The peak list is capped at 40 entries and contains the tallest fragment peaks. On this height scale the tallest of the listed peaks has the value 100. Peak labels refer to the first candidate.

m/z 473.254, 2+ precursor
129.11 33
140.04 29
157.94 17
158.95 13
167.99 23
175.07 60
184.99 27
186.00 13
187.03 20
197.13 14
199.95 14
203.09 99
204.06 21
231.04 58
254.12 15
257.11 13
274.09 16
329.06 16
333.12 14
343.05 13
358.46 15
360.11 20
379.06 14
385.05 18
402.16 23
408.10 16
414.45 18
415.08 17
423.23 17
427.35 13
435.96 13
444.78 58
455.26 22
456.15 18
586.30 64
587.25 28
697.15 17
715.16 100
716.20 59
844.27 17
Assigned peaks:
175.07	y1 +R
274.09	y2 +V
402.16	y3 +Q
586.30	y5 +LA
715.16	y6 +E
844.27	y7 +E
231.04	b2 +TE
360.11	b3 +E
257.11	y2-17
203.09	a2
455.26	b4-18 or y4-18
587.25	y5+i
716.20	y6+i
Proposed peptide: TEELAQVR
How sure: 0.99
Mods: none; Elemental formula: C39H68N12O15; Monoisotopic mass: 944.4927 Da; Matched intensity: 53%; Organism: Homo sapiens; Measured neutral mass: 944.493 Da

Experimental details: The analysed material came from Homo sapiens. Adipose tissue lysate (80 µg) separated on 10% SDS-PAGE, lane cut into eight slices, in-gel trypsin digestion, C18 ZipTip desalting; label-free LC-MS/MS on Orbitrap Fusion Lumos. Experimental condition: run type: fraction series; material: subcutaneous adipose tissue; fraction: gel slice 1. Digestion of the proteins employed trypsin. Measurements were performed with Orbitrap Fusion Lumos as the instrument. MS2 resolution: low (0.5 m/z tolerance).